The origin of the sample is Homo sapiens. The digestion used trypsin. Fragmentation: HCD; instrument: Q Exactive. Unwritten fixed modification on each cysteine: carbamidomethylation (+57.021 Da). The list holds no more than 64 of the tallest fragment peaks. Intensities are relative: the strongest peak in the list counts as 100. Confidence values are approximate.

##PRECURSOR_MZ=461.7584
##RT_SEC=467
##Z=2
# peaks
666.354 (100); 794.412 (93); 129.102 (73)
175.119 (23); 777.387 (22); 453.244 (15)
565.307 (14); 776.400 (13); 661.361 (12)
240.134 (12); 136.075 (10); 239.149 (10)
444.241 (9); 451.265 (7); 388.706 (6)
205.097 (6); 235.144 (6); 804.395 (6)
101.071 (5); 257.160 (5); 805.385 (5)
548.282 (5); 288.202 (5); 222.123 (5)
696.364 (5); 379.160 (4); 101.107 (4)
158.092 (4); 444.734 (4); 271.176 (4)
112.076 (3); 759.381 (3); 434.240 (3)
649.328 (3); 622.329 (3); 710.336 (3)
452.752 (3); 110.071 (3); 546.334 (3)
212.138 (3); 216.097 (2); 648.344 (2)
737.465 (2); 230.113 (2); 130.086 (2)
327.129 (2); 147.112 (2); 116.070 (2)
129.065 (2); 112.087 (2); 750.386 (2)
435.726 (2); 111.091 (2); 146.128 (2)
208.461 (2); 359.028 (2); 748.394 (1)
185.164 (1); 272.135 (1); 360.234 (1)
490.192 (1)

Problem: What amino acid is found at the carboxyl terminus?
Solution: R, that is, arginine.

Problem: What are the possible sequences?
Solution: KQTNYLR [0.99]

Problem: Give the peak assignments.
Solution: {"101.071": "Imm-Q", "101.107": "a(1)", "112.087": "Imm-R-17", "136.075": "Imm-Y", "158.092": "y(1)-17", "175.119": "y(1)", "216.097": "internal TN", "230.113": "internal QT", "239.149": "b(2)-18", "240.134": "b(2)-17", "257.160": "b(2)", "271.176": "y(2)-17", "288.202": "y(2)", "379.160": "internal TNY", "388.706": "y(6)-18^2", "434.240": "y(3)-17", "451.265": "y(3)", "452.752": "precursor-18^2", "453.244": "precursor-17^2", "548.282": "y(4)-17", "565.307": "y(4)", "648.344": "y(5)-18", "649.328": "y(5)-17", "666.354": "y(5)", "748.394": "b(6)", "776.400": "y(6)-18", "777.387": "y(6)-17", "794.412": "y(6)"}